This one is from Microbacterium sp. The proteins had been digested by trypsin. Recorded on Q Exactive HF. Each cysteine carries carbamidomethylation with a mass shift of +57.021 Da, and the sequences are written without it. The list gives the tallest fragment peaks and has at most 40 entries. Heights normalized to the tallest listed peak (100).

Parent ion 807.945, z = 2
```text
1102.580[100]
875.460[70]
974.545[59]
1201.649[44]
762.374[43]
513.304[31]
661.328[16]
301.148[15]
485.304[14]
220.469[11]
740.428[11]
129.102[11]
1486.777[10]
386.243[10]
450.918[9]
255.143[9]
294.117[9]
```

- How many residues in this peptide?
  Number of residues: 15.

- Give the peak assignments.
  301.148 -> b3; 485.304 -> a5; 513.304 -> b5; 661.328 -> y6; 740.428 -> b7; 762.374 -> y7; 875.460 -> y8; 974.545 -> y9; 1102.580 -> y10; 1201.649 -> y11; 1486.777 -> y14

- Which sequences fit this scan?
  1) KGDLVQVITGATQER, 99%

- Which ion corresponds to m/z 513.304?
  The signal at m/z 513.304 is annotated b5: the first 5 residues (KGDLV), charge 1+.

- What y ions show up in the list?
  y6, y7, y8, y9, y10, y11 and y14.

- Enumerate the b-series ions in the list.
  b3, b5 and b7.

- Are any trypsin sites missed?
  1, located after K1.